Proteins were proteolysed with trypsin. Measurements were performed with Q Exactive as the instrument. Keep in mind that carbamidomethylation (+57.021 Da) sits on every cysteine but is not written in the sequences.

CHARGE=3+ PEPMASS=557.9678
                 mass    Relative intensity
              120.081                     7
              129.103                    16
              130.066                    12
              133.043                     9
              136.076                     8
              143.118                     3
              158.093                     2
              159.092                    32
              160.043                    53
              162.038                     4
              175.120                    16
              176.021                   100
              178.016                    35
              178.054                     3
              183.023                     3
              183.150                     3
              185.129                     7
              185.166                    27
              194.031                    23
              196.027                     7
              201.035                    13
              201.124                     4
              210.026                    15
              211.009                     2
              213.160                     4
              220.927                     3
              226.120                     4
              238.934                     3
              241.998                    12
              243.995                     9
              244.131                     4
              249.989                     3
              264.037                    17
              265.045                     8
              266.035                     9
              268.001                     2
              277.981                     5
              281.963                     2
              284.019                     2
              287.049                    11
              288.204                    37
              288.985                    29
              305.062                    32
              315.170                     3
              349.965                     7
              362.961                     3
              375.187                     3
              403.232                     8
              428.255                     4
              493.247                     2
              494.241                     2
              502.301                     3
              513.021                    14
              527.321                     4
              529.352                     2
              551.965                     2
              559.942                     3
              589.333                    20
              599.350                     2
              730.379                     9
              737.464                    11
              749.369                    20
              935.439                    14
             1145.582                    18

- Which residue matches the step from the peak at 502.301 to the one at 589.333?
  The difference is 87.032, which corresponds to serine (S), residue mass 87.032.

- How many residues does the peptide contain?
  14 amino acid residues.

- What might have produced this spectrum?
  1. VIDKAPIWCSVDLR: 99%

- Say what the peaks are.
  133.043 (immonium C(cam)), 158.093 (y1-NH3+), 159.092 (immonium W), 175.120 (y1+), 185.166 (a2+), 213.160 (b2+), 288.204 (y2+), 315.170 (internal-DKA), 375.187 (y6++), 403.232 (y3+), 428.255 (internal-IDKA), 502.301 (y4+), 527.321 (b5+), 551.965 (parent-H2O+++), 589.333 (y5+), 730.379 (y12++), 737.464 (b7+), 749.369 (y6+), 935.439 (y7+), 1145.582 (y9+)

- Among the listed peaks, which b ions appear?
  b2, b5 and b7.

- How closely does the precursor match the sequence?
  The calculated value is m/z 557.9677, and the resulting error is +0.1 ppm.